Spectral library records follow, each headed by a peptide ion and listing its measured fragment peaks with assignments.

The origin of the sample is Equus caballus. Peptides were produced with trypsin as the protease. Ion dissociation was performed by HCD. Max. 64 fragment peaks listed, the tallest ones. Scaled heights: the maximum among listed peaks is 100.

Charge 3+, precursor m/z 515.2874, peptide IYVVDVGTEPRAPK
<peaks>
147.112|8 "y1"
155.081|9
157.134|37
159.092|6
169.098|7 "AP internal"
171.149|47 "VV-CO internal"
172.108|5
173.128|12
175.119|40
183.113|7
185.129|7
187.108|54 "VD-CO internal"
187.144|26
199.144|21 "VV internal"
215.103|18 "VD internal"
215.139|8
235.144|32 "YV-CO internal"
244.166|23 "y2"
249.160|100 "a2"
254.163|5
263.139|10 "YV internal"
277.154|36 "b2"
314.171|35 "VVD internal"
477.773|10 "y9++"
535.281|9 "y10++"
568.357|93 "y5"
584.813|6 "y11++"
614.329|7
697.393|11 "y6"
715.406|7
727.366|7
798.441|25 "y7"
819.405|7
826.437|8
837.446|6 "y8-H2O"
844.455|29
855.468|94 "y8"
954.542|33 "y9"
955.528|9
1069.558|50 "y10"
1168.634|8 "y11"
</peaks>
Assignment confidence: 99%

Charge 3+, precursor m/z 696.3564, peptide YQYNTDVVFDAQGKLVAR
<peaks>
141.102|9
147.044|12
155.081|9
155.092|12
158.093|8 "y1-NH3"
159.077|7
159.092|35
159.112|8
173.129|10
175.119|55 "y1"
181.061|12
181.097|100
186.124|10 "GK internal"
199.072|8 "TD-H2O internal"
200.139|8
201.123|7
216.098|31 "NT internal"
217.081|9 "TD internal"
240.134|8
246.156|10 "y2"
249.099|12
258.076|10
263.103|8 "FD internal"
264.136|8 "a2"
266.125|12
275.103|22 "b2-NH3"
278.113|15 "YN internal"
292.129|62 "b2"
316.149|8 "TDV internal"
331.122|11 "NTD internal"
345.221|7 "y3"
458.306|24 "y4"
461.282|28
479.283|11
595.267|9
643.425|43 "y6"
771.483|26 "y7"
842.523|59 "y8"
957.549|37 "y9"
1087.608|9
1104.614|75 "y10"
1203.685|41 "y11"
</peaks>
Assignment confidence: 99%